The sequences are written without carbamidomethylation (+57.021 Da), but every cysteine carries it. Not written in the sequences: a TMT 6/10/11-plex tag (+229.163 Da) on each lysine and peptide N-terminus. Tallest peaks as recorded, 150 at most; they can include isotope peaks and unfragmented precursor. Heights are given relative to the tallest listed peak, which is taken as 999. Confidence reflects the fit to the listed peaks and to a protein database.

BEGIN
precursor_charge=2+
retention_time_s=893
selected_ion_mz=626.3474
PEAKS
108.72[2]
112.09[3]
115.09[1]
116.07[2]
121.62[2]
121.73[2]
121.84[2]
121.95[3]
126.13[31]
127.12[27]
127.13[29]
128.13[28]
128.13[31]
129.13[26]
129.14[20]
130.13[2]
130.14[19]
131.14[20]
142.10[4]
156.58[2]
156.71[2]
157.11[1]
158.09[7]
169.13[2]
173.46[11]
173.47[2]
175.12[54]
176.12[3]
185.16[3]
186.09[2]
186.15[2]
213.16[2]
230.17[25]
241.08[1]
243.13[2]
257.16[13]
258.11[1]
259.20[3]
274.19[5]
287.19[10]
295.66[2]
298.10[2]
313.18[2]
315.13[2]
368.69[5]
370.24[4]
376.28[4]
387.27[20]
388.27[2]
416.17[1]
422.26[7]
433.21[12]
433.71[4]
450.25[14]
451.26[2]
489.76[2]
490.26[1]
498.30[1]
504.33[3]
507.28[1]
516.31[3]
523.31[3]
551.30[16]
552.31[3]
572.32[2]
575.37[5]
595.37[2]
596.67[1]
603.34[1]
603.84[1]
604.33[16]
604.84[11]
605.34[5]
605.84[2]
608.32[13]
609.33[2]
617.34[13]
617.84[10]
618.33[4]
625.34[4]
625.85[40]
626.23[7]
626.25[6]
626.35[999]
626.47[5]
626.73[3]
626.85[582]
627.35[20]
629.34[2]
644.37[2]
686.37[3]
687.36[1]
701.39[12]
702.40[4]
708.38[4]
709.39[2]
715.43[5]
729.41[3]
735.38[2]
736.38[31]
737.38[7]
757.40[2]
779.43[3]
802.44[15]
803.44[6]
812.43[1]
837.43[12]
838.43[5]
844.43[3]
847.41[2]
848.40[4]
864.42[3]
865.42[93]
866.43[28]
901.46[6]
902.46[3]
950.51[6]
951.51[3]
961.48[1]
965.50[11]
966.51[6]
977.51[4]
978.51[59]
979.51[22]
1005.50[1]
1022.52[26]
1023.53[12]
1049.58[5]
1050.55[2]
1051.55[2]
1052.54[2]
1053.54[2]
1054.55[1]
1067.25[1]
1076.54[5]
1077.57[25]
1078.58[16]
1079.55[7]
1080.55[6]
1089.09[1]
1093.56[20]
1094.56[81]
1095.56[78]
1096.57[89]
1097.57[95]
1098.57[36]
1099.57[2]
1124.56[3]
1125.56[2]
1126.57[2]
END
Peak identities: 175.12: y1 +R, 274.19: y2 +V, 387.27: y3 +L, 516.31: y4 +E, 644.37: y5 +Q, 701.39: y6 +G, 802.44: y7 +T, 965.50: y8 +Y, 287.19: b1 +G, 450.25: b2 +Y, 551.30: b3 +T, 608.32: b4 +G, 736.38: b5 +Q, 865.42: b6 +E, 978.51: b7 +L, 1077.57: b8 +V, 157.11: y1-H2O, 158.09: y1-NH3, 257.16: y2-NH3, 370.24: y3-NH3, 498.30: y4-H2O, 847.41: b6-H2O, 848.40: b6-NH3, 961.48: b7-NH3, 259.20: a1, 422.26: a2, 523.31: a3, 708.38: a5, 837.43: a6, 950.51: a7, 1049.58: a8, 617.34: precursor-H2O²⁺, 626.35: precursor²⁺, 185.16: int LV-CO, 186.09: int GQ, 213.16: int LV, 243.13: int EL, 258.11: int QE, 315.13: int GQE, 416.17: int TGQE, 112.09: imm. R-NH3, 230.17: whole tag, 126.13: reporter, 127.12: reporter, 127.13: reporter, 128.13: reporter, 128.13: reporter, 129.13: reporter, 129.14: reporter, 130.13: reporter, 130.14: reporter, 131.14: reporter, 176.12: y1 13C, 388.27: y3 13C, 451.26: b2 13C, 552.31: b3 13C, 609.33: b4 13C, 617.84: precursor-H2O²⁺ 13C, 626.85: precursor²⁺ 13C, 627.35: precursor²⁺ 13C2, 702.40: y6 13C, 709.39: a5 13C, 737.38: b5 13C, 803.44: y7 13C, 838.43: a6 13C, 866.43: b6 13C, 951.51: a7 13C, 966.51: y8 13C, 979.51: b7 13C, 1078.58: b8 13C
Putative peptide: GYTGQELVR - 99%
Precursor mass error: -1.6 ppm
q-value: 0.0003
Protein: Nicotinate-nucleotide pyrophosphorylase [carboxylating] (CTHT_0014810, G0S1U1)
Protein positions: 569-577
Measured neutral mass: 1250.680 Da
Residues the ladder does not order: none

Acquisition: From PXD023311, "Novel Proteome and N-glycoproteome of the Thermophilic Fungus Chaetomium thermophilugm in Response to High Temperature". Biological source: Thermochaetoides thermophila. The digestion used trypsin. The spectra come from Q Exactive Plus, and fragmentation was by HCD.